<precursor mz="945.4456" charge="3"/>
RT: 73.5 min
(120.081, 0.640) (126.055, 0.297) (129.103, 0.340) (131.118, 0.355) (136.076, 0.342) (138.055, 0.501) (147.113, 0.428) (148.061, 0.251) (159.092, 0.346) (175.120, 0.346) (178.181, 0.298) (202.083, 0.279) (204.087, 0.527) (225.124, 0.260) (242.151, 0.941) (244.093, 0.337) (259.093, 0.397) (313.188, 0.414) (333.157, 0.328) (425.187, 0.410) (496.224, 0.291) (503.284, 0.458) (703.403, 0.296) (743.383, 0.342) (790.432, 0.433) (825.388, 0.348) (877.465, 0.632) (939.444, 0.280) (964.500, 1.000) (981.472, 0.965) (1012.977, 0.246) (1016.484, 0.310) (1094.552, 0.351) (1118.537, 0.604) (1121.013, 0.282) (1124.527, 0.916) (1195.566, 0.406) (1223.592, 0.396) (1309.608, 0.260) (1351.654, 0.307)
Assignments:
y1-H2O	129.103
y1	147.113
imm W	159.092
internal SN	202.083
b2-NH3	225.124
b2	242.151
internal NE	244.093
b3	313.188
y4	503.284
y6	703.403
y7	790.432
y8	877.465
prec-H2O+++	939.444
y9	964.500
b8	981.472
b9	1094.552
y10	1124.527
y11	1195.566
b10	1223.592
y12	1309.608
b12	1351.654
Shortlist:
  LQAWVMHDIEGASSNAC[Carbamidomethyl]SSSSLNELK | 99%
PTMs: carbamidomethylation on C17; Matched intensity: 59%; Cleavages seen: 15 of 25; From protein: ADP-ribosyl cyclase/cyclic ADP-ribose hydrolase 1 (Cd38, P56528); Position in protein: 242-267; Protein's organism: Mus musculus; Neutral mass: 2833.315 Da

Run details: Sample details: organism: Mus musculus; material: brain; treatment: untreated; extract: MAX glycopeptide enrichment. Digestion was done with trypsin. Acquisition details: instrument Orbitrap Fusion Lumos, fragmentation HCD.